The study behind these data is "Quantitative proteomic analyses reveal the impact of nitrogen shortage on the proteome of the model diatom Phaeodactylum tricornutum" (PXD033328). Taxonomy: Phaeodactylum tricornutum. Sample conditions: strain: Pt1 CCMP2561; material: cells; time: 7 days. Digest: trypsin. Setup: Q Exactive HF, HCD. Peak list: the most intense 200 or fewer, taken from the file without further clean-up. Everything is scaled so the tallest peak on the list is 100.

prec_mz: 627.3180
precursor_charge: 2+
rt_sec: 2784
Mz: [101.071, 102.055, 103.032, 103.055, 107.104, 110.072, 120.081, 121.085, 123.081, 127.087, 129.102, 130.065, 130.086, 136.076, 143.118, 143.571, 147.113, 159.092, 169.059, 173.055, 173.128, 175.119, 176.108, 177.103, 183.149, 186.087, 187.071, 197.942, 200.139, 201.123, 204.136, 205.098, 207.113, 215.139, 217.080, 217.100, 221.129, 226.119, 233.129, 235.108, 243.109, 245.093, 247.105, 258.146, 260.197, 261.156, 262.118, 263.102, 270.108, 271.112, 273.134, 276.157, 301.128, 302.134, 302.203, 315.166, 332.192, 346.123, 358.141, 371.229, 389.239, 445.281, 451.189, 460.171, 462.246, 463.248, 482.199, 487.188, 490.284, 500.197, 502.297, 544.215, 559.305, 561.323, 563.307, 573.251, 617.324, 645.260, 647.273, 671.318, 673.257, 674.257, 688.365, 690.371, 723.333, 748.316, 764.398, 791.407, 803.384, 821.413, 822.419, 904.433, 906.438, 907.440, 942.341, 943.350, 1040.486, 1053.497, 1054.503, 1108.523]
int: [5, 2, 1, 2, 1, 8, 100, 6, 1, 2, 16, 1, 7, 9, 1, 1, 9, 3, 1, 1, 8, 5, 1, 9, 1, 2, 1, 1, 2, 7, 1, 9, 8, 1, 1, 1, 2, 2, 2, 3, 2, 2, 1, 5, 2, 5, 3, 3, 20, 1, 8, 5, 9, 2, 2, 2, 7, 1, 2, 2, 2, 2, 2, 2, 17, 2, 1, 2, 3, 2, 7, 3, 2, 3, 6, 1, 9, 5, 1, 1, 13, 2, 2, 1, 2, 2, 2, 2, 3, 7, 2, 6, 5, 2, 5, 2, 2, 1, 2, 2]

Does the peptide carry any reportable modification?
Nope.

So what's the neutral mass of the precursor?
(m/z − 1.00728) × 2 = 1252.621 Da.

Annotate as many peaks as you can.
* 147.113 = y1
* 276.157 = y2
* 389.239 = y3
* 490.284 = y4
* 561.323 = y5
* 690.371 = y6
* 791.407 = y7
* 906.438 = y8
* 1053.497 = y9
* 201.123 = b2
* 129.102 = y1-H2O
* 130.086 = y1-NH3
* 258.146 = y2-H2O
* 371.229 = y3-H2O
* 173.128 = a2
* 302.134 = int TEA
* 346.123 = int DTE
* 102.055 = E immonium
* 120.081 = F immonium
* 121.085 = F immonium iso1
* 907.440 = y8 iso1
* 1054.503 = y9 iso1

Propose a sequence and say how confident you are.
LSFDTEATIEK - very strong
Probably co-isolated: HYGEGEPGDLGFDGGQLK/3 at m/z 625.95, with y2 260.197, b2 301.128, y5 502.297, b5 544.215, y6 617.324, b6 673.257, y8 821.413